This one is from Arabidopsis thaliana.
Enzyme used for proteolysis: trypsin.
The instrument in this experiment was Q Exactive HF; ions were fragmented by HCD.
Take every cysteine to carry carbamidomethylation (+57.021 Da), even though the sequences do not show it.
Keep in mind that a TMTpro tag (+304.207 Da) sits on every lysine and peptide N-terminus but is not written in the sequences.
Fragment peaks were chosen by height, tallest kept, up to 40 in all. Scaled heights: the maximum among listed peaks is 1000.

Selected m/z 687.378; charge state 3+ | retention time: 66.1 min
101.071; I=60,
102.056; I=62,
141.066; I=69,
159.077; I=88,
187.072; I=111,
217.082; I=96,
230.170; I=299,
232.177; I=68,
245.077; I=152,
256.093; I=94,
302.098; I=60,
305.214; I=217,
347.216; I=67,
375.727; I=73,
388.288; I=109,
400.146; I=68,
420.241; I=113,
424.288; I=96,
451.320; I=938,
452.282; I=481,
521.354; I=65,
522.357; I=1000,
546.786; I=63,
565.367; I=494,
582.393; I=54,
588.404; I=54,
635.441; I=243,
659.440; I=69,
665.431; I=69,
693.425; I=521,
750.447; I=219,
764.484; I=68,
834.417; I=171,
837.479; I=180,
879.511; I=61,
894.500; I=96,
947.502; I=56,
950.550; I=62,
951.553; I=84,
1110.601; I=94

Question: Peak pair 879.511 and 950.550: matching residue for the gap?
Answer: Delta = 71.039; match: alanine (A) (residue mass 71.037).

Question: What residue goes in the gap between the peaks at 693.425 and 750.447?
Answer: Taking the difference yields 57.022, in agreement with glycine (G), residue mass 57.021.

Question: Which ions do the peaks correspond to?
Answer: 101.071 imm. Q, 102.056 imm. E, 141.066 int GT-18, 159.077 int GT, 187.072 int DA, 217.082 int TD, 245.077 int DE, 302.098 int DAD, 305.214 whole tag, 424.288 a_1, 451.320 y_1, 452.282 b_1, 522.357 y_2, 565.367 b_2, 635.441 y_3, 665.431 a_3, 693.425 b_3, 750.447 b_4, 764.484 y_4, 837.479 b_5, 879.511 y_5, 894.500 b_6, 950.550 y_6

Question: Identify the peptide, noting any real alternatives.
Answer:
#1 FLQGSGTDADELAK (prob. 99%)

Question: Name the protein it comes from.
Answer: Phototropin-1 (PHOT1, O48963), residues 236 to 249; number of other genes with the same peptide: 3.

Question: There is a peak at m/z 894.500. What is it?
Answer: The signal at m/z 894.500 corresponds to b_6, namely the first 6 residues (FLQGSG), charge 1+.

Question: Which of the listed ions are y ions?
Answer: y1, y2, y3, y4, y5 and y6.

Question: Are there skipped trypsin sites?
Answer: It has none.